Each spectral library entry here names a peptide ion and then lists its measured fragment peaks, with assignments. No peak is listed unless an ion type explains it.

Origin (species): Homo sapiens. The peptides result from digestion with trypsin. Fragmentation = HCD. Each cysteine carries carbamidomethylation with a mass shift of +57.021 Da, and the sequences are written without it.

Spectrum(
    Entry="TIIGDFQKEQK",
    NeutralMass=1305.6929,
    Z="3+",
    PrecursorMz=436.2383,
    peak_list={
    101.071: (112, "imm. Q"),
    102.055: (68, "imm. E"),
    120.081: (217, "imm. F"),
    129.102: (354, "y1-H2O"),
    130.086: (136, "y1-NH3"),
    143.118: (72, "internal IG-CO"),
    147.113: (204, "y1"),
    171.113: (57, "internal IG"),
    187.144: (1000, "a2"),
    197.129: (53, "b2-H2O"),
    215.139: (193, "b2"),
    257.161: (43, "y2-H2O"),
    258.144: (57, "y2-NH3"),
    275.172: (41, "y2"),
    286.139: (76, "internal IGD"),
    386.202: (44, "y3-H2O"),
    461.734: (58, "y7++"),
    490.245: (276, "y8++"),
    546.787: (266, "y9++"),
    660.365: (51, "y5"),
    807.434: (56, "y6"),
    922.456: (40, "y7"),
    979.490: (153, "y8")
}
)
Probability correct: 99%

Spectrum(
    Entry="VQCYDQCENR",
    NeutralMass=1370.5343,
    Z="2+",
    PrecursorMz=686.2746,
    peak_list={
    133.043: (106, "imm. C(cam)"),
    136.076: (70, "imm. Y"),
    175.119: (155, "y1"),
    211.107: (212, "b2-NH3"),
    228.134: (484, "b2"),
    289.096: (45, "internal QC"),
    289.162: (103, "y2"),
    388.164: (85, "b3"),
    418.204: (97, "y3"),
    439.128: (50, "internal CYD"),
    578.234: (135, "y4"),
    627.732: (140, "y9-H2O++"),
    689.265: (43, "y5-NH3"),
    706.294: (251, "y5"),
    804.293: (38, "y6-NH3"),
    821.320: (319, "y6"),
    984.381: (367, "y7"),
    1144.412: (1000, "y8")
}
)
Probability correct: 99%

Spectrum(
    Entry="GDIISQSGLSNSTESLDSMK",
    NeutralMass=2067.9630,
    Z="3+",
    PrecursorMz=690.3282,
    peak_list={
    101.071: (170, "imm. Q"),
    129.102: (193, "y1-H2O"),
    130.086: (84, "y1-NH3"),
    143.118: (163, "internal GL-CO"),
    147.113: (189, "y1"),
    171.113: (70, "internal GL"),
    173.055: (80, "b2"),
    173.128: (66, "internal IS-CO"),
    199.180: (117, "internal II-CO"),
    201.123: (119, "internal IS"),
    202.082: (123, "internal SN"),
    216.098: (272, "internal SQ"),
    227.175: (59, "internal II"),
    258.144: (284, "a3"),
    278.152: (78, "y2"),
    286.139: (1000, "b3"),
    303.129: (58, "internal SQS"),
    345.176: (105, "internal SGLS"),
    365.185: (252, "y3"),
    371.228: (98, "a4"),
    399.223: (134, "b4"),
    480.212: (226, "y4"),
    486.256: (56, "b5"),
    593.297: (112, "y5"),
    680.328: (426, "y6"),
    791.355: (77, "y7-H2O"),
    809.369: (387, "y7"),
    910.416: (273, "y8"),
    997.449: (281, "y9"),
    1094.469: (65, "y10-NH3"),
    1111.487: (149, "y10"),
    1181.507: (95, "y11-NH3"),
    1198.524: (327, "y11"),
    1368.618: (60, "y13"),
    1455.659: (122, "y14")
}
)
Probability correct: 99%

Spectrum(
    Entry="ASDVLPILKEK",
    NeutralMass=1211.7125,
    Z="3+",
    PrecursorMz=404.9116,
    peak_list={
    102.055: (54, "imm. E"),
    129.102: (334, "y1-H2O"),
    130.086: (122, "y1-NH3"),
    131.081: (323, "a2"),
    141.065: (58, "b2-H2O"),
    147.112: (140, "y1"),
    159.076: (177, "b2"),
    175.071: (62, "internal SD-CO"),
    183.149: (156, "internal LP-CO"),
    185.164: (100, "internal VL-CO"),
    187.107: (302, "internal DV-CO"),
    203.066: (78, "internal SD"),
    211.144: (125, "internal LP"),
    213.160: (55, "internal VL"),
    215.102: (312, "internal DV"),
    242.185: (95, "internal LK"),
    256.092: (74, "b3-H2O"),
    258.144: (61, "y2-H2O"),
    274.103: (69, "b3"),
    276.156: (55, "y2"),
    302.135: (228, "internal SDV"),
    324.227: (98, "internal LPI"),
    355.233: (48, "y6-H2O++"),
    364.239: (438, "y6++"),
    420.780: (110, "y7++"),
    452.322: (92, "internal PILK"),
    486.255: (36, "b5"),
    499.322: (42, "y4-H2O"),
    517.335: (201, "y4"),
    527.823: (43, "y9++"),
    571.346: (31, "y10++"),
    581.367: (121, "internal PILKE"),
    630.421: (109, "y5"),
    709.453: (51, "y6-H2O"),
    727.469: (1000, "y6"),
    840.550: (152, "y7")
}
)
Probability correct: 99%

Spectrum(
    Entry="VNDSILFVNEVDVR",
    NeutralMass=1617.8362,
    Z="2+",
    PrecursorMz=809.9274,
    peak_list={
    175.119: (106, "y1"),
    197.092: (53, "b2-NH3"),
    201.123: (39, "internal SI"),
    214.118: (171, "b2"),
    230.077: (88, "internal ND"),
    274.187: (510, "y2"),
    298.139: (75, "internal DSI-H2O"),
    299.098: (152, "internal NDS-H2O"),
    312.119: (33, "b3-NH3"),
    316.150: (52, "internal DSI"),
    317.109: (76, "internal NDS"),
    329.145: (154, "b3"),
    389.214: (62, "y3"),
    398.167: (228, "b4-H2O"),
    399.150: (58, "b4-NH3"),
    416.177: (167, "b4"),
    430.193: (84, "internal NDSI"),
    488.282: (57, "y4"),
    501.265: (71, "a5"),
    511.251: (86, "b5-H2O"),
    529.261: (63, "b5"),
    617.325: (59, "y5"),
    731.367: (325, "y6"),
    830.435: (419, "y7"),
    977.503: (829, "y8"),
    1090.587: (1000, "y9"),
    1203.673: (145, "y10"),
    1290.702: (131, "y11"),
    1405.729: (126, "y12")
}
)
Probability correct: 99%

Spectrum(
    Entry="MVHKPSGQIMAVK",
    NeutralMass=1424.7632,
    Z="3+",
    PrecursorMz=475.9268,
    peak_list={
    104.053: (470, "imm. M"),
    110.071: (666, "imm. H"),
    129.102: (857, "y1-H2O"),
    130.086: (409, "y1-NH3"),
    147.113: (538, "y1"),
    203.084: (47, "internal MA"),
    203.121: (1000, "a2"),
    231.116: (100, "b2"),
    237.134: (206, "internal VH"),
    245.131: (49, "internal IM"),
    246.181: (105, "y2"),
    266.161: (379, "internal HK"),
    316.169: (54, "internal IMA"),
    317.218: (112, "y3"),
    368.175: (102, "b3"),
    370.171: (59, "internal PSGQ"),
    399.225: (193, "y11+++"),
    424.710: (78, "b8-NH3++"),
    432.248: (57, "y12+++"),
    433.219: (86, "b8++"),
    448.259: (223, "y4"),
    465.755: (51, "y9++"),
    483.258: (54, "internal PSGQI"),
    489.762: (110, "b9++"),
    496.267: (45, "b4"),
    529.804: (146, "y10++"),
    555.283: (54, "b10++"),
    561.342: (141, "y5"),
    590.794: (71, "b11++"),
    598.335: (199, "y11++"),
    833.460: (53, "y8"),
    865.439: (55, "b8"),
    912.488: (40, "y9-H2O"),
    930.506: (780, "y9")
}
)
Probability correct: 99%